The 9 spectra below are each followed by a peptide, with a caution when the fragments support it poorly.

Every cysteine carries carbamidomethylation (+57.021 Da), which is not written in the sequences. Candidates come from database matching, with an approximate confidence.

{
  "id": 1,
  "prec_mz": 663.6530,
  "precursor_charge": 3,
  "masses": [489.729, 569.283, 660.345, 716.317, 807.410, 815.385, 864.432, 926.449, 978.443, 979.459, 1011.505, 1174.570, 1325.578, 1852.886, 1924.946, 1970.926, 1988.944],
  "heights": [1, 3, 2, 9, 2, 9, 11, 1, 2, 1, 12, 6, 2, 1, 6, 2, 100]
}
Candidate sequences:
#1 HGIFNM(ox)VYFGFYHNVK (0.99)
Precursor mass error: -1.6 ppm
Interpreted peaks:
b8++	489.729
b5	569.283
y5	660.345
b6	716.317
y6	807.410
b7	815.385
y7	864.432
y15++	926.449
b8	978.443
y8	1011.505
y9	1174.570
p	1988.944

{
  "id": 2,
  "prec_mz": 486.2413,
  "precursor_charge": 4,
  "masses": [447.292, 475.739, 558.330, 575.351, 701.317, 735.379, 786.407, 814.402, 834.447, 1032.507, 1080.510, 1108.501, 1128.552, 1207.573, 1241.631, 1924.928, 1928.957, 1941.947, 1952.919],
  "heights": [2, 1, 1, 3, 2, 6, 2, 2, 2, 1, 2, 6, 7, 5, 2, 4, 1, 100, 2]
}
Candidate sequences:
#1 HKQCFLYMVCQTAKK (0.90)
Precursor mass error: -3.2 ppm
Interpreted peaks:
y4	447.292
y5-NH3	558.330
y5	575.351
b5	701.317
y6	735.379
a6	786.407
b6	814.402
y7	834.447
a8	1080.510
b8	1108.501
y9	1128.552
b9	1207.573
y10	1241.631
p	1941.947

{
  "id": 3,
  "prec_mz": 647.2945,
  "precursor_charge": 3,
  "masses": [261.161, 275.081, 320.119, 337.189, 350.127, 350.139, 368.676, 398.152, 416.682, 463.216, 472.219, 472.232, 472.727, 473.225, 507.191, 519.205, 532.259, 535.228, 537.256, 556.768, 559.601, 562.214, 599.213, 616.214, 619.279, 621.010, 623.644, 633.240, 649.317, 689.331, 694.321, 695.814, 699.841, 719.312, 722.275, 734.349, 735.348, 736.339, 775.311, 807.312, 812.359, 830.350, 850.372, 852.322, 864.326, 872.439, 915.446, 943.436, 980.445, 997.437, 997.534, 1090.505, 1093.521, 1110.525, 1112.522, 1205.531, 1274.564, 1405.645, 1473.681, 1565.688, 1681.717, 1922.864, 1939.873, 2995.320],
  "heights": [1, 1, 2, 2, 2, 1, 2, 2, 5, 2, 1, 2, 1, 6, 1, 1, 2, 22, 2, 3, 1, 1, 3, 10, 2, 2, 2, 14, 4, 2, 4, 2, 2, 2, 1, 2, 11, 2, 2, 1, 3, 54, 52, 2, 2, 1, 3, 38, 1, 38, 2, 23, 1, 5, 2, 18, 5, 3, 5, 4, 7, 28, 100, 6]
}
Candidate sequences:
#1 ESQGSVSSAGSLDLSEACR (0.60)
Interpreted peaks:
y7-H2O++	416.682
y8-H2O++	473.225
y4	535.228
y6	735.348
y7	850.372
b12	1090.505
b13	1205.531
b15	1405.645
p	1939.873

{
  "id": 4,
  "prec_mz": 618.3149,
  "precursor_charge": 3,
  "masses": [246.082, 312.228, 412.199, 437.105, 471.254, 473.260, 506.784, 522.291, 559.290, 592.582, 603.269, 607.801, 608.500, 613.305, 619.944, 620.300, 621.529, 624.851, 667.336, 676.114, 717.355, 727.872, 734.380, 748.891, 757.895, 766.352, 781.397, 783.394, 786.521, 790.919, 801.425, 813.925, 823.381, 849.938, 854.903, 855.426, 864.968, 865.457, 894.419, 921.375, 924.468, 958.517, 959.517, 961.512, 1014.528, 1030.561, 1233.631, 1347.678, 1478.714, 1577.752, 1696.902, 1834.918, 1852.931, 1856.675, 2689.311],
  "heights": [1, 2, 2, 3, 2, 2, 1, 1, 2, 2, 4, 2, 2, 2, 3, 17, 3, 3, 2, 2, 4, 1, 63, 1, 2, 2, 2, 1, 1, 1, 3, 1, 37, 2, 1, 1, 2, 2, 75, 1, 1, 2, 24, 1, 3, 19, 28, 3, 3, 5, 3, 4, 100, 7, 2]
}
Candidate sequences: no peptide assigned

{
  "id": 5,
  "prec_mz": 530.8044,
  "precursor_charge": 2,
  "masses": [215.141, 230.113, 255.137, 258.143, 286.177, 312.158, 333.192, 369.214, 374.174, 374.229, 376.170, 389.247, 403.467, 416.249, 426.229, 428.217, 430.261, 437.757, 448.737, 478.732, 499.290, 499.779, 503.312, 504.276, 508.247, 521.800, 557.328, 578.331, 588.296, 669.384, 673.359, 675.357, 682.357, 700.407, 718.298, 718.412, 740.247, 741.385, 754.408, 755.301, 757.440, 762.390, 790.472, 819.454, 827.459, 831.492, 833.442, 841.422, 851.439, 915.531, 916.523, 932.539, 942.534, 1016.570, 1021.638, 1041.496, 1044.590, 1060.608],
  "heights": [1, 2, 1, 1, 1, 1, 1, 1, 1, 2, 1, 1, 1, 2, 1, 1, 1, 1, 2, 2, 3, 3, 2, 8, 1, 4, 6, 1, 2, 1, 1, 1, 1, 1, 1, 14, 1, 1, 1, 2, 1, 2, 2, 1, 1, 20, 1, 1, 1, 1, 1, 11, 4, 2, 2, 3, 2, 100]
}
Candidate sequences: no reliable match

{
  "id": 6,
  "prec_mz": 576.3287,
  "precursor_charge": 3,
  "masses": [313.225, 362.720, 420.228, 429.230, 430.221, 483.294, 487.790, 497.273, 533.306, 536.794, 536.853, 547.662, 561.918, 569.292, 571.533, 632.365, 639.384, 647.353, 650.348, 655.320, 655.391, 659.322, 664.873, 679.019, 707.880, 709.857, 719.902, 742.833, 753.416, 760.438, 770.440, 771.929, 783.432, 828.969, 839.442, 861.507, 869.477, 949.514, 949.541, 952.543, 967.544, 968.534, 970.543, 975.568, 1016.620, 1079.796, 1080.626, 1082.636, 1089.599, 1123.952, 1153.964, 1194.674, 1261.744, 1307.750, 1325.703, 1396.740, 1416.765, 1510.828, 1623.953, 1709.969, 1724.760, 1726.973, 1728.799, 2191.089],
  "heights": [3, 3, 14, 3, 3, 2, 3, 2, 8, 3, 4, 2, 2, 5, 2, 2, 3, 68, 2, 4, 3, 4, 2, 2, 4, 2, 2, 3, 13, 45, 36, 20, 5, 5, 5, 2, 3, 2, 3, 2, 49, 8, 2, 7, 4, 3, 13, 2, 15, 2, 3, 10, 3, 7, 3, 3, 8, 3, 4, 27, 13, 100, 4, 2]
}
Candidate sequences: no confident match

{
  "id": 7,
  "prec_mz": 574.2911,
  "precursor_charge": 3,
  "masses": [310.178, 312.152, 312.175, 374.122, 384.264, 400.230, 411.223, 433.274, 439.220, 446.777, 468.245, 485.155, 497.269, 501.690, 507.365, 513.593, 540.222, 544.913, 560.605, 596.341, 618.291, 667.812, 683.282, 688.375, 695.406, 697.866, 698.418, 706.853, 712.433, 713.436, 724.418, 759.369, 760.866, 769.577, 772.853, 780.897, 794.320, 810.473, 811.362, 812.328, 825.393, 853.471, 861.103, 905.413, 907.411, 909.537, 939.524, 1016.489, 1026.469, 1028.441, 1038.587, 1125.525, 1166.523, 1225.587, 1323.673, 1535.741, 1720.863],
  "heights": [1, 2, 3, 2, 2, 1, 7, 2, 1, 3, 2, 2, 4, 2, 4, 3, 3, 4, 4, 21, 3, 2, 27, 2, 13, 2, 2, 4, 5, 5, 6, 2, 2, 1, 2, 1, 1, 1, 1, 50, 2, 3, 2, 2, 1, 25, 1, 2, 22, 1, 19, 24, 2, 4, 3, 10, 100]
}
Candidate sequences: none found

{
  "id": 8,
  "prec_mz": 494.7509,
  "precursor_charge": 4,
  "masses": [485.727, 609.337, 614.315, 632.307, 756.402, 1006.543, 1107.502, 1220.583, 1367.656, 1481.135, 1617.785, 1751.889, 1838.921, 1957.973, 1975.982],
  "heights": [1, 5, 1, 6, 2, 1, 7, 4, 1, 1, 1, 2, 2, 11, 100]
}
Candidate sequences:
#1 HSASLIFLHGSGHSGQGQR (0.90)
Precursor mass error: -1.4 ppm
Interpreted peaks:
y10++	485.727
b6	609.337
y6	632.307
b7	756.402
b9	1006.543
y11	1107.502
y12	1220.583
y13	1367.656
y17	1751.889
y18	1838.921
p	1975.982

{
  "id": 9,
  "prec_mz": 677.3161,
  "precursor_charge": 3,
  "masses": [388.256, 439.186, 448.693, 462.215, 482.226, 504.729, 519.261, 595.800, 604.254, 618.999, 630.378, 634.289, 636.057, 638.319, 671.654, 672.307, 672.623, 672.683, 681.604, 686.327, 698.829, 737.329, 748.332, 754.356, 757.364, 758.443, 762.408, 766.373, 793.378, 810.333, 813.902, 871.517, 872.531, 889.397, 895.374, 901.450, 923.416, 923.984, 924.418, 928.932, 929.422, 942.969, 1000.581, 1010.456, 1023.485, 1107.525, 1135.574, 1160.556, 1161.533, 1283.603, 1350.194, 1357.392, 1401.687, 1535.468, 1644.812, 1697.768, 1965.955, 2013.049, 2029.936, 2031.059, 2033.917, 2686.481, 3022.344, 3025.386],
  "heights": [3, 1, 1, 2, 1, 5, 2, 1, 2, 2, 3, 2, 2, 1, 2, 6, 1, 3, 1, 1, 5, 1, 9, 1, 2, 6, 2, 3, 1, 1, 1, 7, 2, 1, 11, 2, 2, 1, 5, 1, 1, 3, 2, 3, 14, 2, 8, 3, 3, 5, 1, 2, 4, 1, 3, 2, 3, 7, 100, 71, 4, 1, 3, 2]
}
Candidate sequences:
#1 AHEHIFGMVLM(ox)NDWSAR (0.90)
Precursor mass error: -1.7 ppm
Interpreted peaks:
y7-H2O++	439.186
b8++	462.215
y8++	504.729
y4	519.261
y5	634.289
p-NH3+++	671.654
b12++	698.829
y6	748.332
y7	895.374
b8	923.416
y9	1107.525
b10	1135.574
b14	1697.768
p	2029.936

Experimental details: Sampled organism(s): Mus musculus. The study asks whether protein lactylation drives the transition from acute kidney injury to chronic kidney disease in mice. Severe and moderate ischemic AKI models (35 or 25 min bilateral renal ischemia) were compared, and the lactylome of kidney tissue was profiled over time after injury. Proteins were cut into peptides with trypsin. Instrument for these spectra: timsTOF Pro. The peak lists were processed by MaxQuant, which moves fragments of known charge to their 1+ m/z.